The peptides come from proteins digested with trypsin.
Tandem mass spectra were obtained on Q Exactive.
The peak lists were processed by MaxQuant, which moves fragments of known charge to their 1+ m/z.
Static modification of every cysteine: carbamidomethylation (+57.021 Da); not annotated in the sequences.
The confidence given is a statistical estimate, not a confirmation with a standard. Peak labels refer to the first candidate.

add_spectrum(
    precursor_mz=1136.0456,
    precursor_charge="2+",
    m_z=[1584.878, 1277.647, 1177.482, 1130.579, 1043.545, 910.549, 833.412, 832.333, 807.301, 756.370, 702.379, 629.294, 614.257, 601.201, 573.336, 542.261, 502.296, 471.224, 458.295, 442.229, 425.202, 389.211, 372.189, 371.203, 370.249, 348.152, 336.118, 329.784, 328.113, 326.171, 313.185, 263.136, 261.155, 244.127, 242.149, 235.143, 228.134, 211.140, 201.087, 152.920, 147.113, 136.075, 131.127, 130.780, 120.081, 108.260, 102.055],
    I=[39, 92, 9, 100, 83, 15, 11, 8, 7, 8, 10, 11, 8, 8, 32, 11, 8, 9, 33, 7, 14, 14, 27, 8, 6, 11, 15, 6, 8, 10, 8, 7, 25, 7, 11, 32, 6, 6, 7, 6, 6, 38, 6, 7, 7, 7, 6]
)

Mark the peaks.
147.113 = y1 +K, 261.155 = y2 +N, 389.211 = y3 +Q, 502.296 = y4 +L, 573.336 = y5 +A, 702.379 = y6 +E, 833.412 = y7 +M, 1043.545 = y9 +PL, 1130.579 = y10 +S, 1277.647 = y11 +F, 263.136 = b2 +VY, 244.127 = y2-NH3, 371.203 = y3-H2O, 372.189 = y3-NH3, 235.143 = a2, 201.087 = internal-EA, 242.149 = internal-LQ, 313.185 = internal-ALQ, 336.118 = internal-YGD, 442.229 = internal-EALQ, 471.224 = internal-PLME, 542.261 = internal-PLMEA, 102.055 = immonium E, 120.081 = immonium F, 136.075 = immonium Y

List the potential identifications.
VYGDETDTLFSPLMEALQNK
Posterior probability: 0.99

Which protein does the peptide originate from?
Sterile alpha motif domain-containing protein 9-like (SAMD9L, Q8IVG5), residues 1046 to 1065.

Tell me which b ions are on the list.
b2.

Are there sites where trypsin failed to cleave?
No.